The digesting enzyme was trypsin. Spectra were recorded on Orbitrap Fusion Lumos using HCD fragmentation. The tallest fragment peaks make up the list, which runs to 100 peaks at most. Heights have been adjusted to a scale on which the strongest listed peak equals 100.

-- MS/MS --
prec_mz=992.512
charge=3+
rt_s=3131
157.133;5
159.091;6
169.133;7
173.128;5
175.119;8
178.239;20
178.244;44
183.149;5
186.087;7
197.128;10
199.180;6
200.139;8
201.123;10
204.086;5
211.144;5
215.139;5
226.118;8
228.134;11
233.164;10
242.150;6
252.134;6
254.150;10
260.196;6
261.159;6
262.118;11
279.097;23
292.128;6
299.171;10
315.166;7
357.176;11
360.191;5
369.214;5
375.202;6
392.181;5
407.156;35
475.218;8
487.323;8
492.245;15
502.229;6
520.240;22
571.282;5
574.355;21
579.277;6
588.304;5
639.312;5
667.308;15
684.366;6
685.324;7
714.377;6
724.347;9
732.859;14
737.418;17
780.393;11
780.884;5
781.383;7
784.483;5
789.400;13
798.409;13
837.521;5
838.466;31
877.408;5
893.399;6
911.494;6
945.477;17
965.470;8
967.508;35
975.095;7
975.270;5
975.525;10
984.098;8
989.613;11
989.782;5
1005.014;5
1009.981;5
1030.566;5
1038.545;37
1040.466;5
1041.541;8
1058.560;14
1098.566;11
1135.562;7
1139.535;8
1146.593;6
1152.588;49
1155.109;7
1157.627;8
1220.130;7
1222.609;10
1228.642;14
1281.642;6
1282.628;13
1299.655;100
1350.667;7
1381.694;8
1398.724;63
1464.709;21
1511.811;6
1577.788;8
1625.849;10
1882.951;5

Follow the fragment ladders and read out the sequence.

In neutral form, the 3+ precursor at m/z 992.512 has a mass of 2974.514 Da.

Reading the y ions from the C-terminus, with water plus a proton (19.018) as the start:
y2 260.196: +241.178 = perhaps K + L/I (order unknown)
y4 487.323: +227.127 = perhaps A + R, or L/I + N, or Q + V (order unknown)
y5 574.355: +87.032 = S
y6 737.418: +163.063 = Y
y7 838.466: +101.048 = T
y8 967.508: +129.042 = E
y9 1038.545: +71.037 = A
y10 1152.588: +114.043 = N
y11 1299.655: +147.067 = F
y12 1398.724: +99.069 = V
y13 1511.811: +113.087 = L/I
y14 1625.849: +114.038 = N
y16 1882.951: +257.102 = perhaps A + W, or E + Q (order unknown)
From the end of the y ladder to the whole peptide (MH+): 1092.57 = a gap, left open

b series, N-terminal residue first, counted from a proton (1.007):
b? 292.128: +291.121 = perhaps Q + Y (order unknown)
b? 407.156: +115.028 = D
b? 520.240: +113.084 = L/I
b? 667.308: +147.068 = F
b? 780.393: +113.085 = L/I
b? 965.470: +185.077 = perhaps A + N, or G + Q (order unknown)
b? 1222.609: +257.139 = perhaps E + K, or R + T (order unknown)
b? 1350.667: +128.058 = Q
b? 1464.709: +114.042 = N
b? 1577.788: +113.079 = L/I

b 965.470 plus y 1882.951 differs from the neutral mass plus two protons by 128.11 = K
b 1222.609 plus y 1882.951 differs from the neutral mass plus two protons by 129.03 = E

These steps get as far as [291.121 Da]DLFL[185.077 Da]KEQNLVFNAETYS[227.127 Da][241.178 Da], leaving the gaps open. L is written for L/I.

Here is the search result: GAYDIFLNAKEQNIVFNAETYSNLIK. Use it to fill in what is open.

Gap 291.121 -> GAY (291.122)
Gap 185.077 -> NA (185.080)
Gap 227.127 -> NL (227.127)
Gap 241.178 -> IK (241.179)
Peptide mass: 2974.508 Da (calculated).

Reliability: 99%
Assigned peaks: 260.196 -> y2; 487.323 -> y4; 574.355 -> y5; 737.418 -> y6; 369.214 -> y6++; 838.466 -> y7; 967.508 -> y8; 1038.545 -> y9; 1152.588 -> y10; 1299.655 -> y11; 1398.724 -> y12; 1511.811 -> y13; 1625.849 -> y14; 1882.951 -> y16; 1041.541 -> y18++; 1098.566 -> y19++; 1155.109 -> y20++; 1228.642 -> y21++; 292.128 -> b3; 407.156 -> b4; 520.240 -> b5; 667.308 -> b6; 780.393 -> b7; 965.470 -> b9; 1222.609 -> b11; 1350.667 -> b12; 1464.709 -> b13; 732.859 -> b13++; 1577.788 -> b14; 789.400 -> b14++; 1005.014 -> b18++; 1135.562 -> y10-NH3; 1281.642 -> y11-H2O; 1282.628 -> y11-NH3; 1381.694 -> y12-NH3; 1146.593 -> y20-NH3++; 1220.130 -> y21-NH3++; 502.229 -> b5-H2O; 877.408 -> b8-NH3; 724.347 -> b13-NH3++; 780.884 -> b14-NH3++; 492.245 -> a5; 639.312 -> a6; 186.087 -> int. NA; 200.139 -> int. AK; 228.134 -> int. LN; 233.164 -> int. IF-CO; 261.159 -> int. IF; 262.118 -> int. FN; 279.097 -> int. YD; 299.171 -> int. LNA; 315.166 -> int. SNL; 375.202 -> int. FLN; 392.181 -> int. YDI; 781.383 -> b14-NH3++ iso1